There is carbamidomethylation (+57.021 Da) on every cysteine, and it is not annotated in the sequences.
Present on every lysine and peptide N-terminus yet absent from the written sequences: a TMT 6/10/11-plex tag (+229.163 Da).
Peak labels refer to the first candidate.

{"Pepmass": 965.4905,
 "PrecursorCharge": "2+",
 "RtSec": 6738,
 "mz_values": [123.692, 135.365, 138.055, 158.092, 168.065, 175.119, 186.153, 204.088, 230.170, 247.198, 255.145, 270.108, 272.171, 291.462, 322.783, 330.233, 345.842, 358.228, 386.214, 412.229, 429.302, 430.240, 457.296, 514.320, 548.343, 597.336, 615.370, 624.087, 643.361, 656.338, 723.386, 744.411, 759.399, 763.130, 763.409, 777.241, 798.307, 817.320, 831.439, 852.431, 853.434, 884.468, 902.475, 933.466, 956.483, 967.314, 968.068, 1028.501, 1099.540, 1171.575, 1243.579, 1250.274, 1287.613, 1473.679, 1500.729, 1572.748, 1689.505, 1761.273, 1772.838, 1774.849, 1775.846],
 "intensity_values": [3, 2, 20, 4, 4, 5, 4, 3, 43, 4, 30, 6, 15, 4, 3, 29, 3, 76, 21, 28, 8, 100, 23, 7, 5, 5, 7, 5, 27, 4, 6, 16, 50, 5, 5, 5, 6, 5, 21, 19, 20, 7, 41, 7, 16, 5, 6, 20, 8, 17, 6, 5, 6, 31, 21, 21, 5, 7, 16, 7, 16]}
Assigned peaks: 175.119 y1; 272.171 y2; 430.240 y4; 759.399 y7; 1028.501 y10; 1099.540 y11; 1287.613 y13; 1473.679 y15; 1572.748 y16; 358.228 b1; 457.296 b2; 514.320 b3; 643.361 b4; 744.411 b5; 831.439 b6; 902.475 b7; 1171.575 b10; 1500.729 b13; 158.092 y1-NH3; 255.145 y2-NH3; 412.229 y4-H2O; 884.468 b7-H2O; 330.233 a1; 429.302 a2; 956.483 parent-H2O^2; 270.108 int. PGD; 230.170 whole tag
Proposed peptide: QVGETSAPGDTLDGTPR
Est. probability: 0.99
Chemical formula: C77[13C]4H133N22[15N]O31
Theoretical neutral mass: 1928.9642 Da
Precursor mass error: +1.1 ppm
Precursor neutral mass: 1928.966 Da

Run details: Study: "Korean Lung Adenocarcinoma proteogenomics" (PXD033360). The origin of the sample is Homo sapiens. Sample conditions: material: lung tissue; clinical group: never-smoker lung adenocarcinoma without EGFR or ALK alteration; extract: tryptic peptides, high-pH reversed-phase fraction, global proteome; fraction: 10. Digest: trypsin. For these measurements the instrument was Q Exactive and fragmentation was done by HCD.